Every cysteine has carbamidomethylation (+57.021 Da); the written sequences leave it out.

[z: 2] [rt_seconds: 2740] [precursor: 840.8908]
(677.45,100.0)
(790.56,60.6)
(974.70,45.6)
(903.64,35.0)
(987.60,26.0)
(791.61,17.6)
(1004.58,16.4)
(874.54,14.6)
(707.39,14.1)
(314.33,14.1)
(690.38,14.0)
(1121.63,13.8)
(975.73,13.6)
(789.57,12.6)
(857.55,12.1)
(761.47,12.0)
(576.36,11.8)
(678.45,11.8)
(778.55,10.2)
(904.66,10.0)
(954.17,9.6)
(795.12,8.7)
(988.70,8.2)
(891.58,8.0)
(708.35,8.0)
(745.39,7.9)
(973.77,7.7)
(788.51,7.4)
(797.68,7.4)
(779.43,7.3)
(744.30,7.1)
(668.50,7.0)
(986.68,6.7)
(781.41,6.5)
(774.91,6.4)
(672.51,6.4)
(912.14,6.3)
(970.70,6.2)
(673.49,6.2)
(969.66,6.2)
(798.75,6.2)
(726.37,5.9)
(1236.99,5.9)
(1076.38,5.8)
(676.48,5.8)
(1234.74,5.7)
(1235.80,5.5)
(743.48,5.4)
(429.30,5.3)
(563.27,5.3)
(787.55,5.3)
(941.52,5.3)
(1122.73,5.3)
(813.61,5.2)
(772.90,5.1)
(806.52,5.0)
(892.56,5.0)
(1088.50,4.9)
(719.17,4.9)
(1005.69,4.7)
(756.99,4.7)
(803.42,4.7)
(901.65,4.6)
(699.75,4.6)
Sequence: NDDTNFALITFDER[Label:13C(6)15N(4)]
Estimated confidence: near certain, 99%
Other candidates: none found
PTMs: a heavy SILAC label on R14
Molecular formula: C66[13C]6H107N15[15N]4O27
Precursor error: +0.2 ppm
Backbone bonds with an ion: 7 of 13
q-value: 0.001
Source protein: Pleckstrin homology domain protein OPY1 (OPY1, P38271)
Residues: 282-295
Observed mass: 1679.767 Da
Assigned peaks: 314.33 (y_2), 576.36 (y_4), 677.45 (y_5), 678.45 (y_5 iso1), 690.38 (b_6-NH3), 707.39 (b_6), 708.35 (b_6 iso1), 761.47 (b_7-NH3), 778.55 (b_7), 790.56 (y_6), 791.61 (y_6 iso1), 874.54 (b_8-NH3), 891.58 (b_8), 892.56 (b_8 iso1), 903.64 (y_7), 904.66 (y_7 iso1), 974.70 (y_8), 975.73 (y_8 iso1), 986.68 (b_9-H2O), 987.60 (b_9-NH3), 988.70 (b_9-NH3 iso1), 1004.58 (b_9), 1005.69 (b_9 iso1), 1121.63 (y_9), 1122.73 (y_9 iso1), 1234.74 (b_11-H2O)

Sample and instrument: Sample species: Saccharomyces cerevisiae. Experimental condition: material: cells; medium: synthetic complete medium (SILAC light/heavy); time: early logarithmic phase. Proteins were digested with trypsin. How were the spectra acquired? On LTQ Orbitrap Velos, using CID. Fragment tolerance: 0.5 m/z.